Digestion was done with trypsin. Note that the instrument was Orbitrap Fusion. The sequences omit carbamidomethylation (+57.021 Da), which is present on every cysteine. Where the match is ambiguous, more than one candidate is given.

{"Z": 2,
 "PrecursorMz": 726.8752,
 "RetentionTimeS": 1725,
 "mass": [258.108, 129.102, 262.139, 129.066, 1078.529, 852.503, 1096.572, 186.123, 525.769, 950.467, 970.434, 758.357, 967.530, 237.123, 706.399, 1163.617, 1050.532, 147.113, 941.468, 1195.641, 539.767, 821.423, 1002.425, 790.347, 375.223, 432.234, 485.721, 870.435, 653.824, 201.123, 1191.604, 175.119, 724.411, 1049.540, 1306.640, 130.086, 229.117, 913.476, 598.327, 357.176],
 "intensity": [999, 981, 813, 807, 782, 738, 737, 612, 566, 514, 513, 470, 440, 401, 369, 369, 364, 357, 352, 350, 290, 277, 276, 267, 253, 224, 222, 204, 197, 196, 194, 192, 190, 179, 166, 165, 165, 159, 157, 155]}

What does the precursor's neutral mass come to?
In daltons, 1451.736, from (m/z − 1.00728) × 2.

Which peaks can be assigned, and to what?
{"147.113": "y1 +K", "262.139": "y2 +D", "375.223": "y3 +I", "852.503": "y7", "967.530": "y8 +D", "1096.572": "y9 +E", "1195.641": "y10 +V", "598.327": "y10^2", "129.066": "b2 +GA", "258.108": "b3 +E", "357.176": "b4 +V", "870.435": "b8", "941.468": "b9 +A", "1078.529": "b10 +H", "539.767": "b10^2", "1191.604": "b11 +I", "1306.640": "b12 +D", "653.824": "b12^2", "129.102": "y1-18", "130.086": "y1-17", "913.476": "a9", "1050.532": "a10", "1163.617": "a11", "201.123": "int. EV-28", "229.117": "int. EV"}

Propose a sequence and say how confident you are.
{"GAEVEDLRAHIDK": "confident"}

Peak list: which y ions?
y1, y2, y3, y7, y8, y9 and y10.

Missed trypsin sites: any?
Missed sites: 1, after R8.

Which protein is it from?
Kinesin-like protein KIF1C (KIF1C, O43896), residues 827 to 839.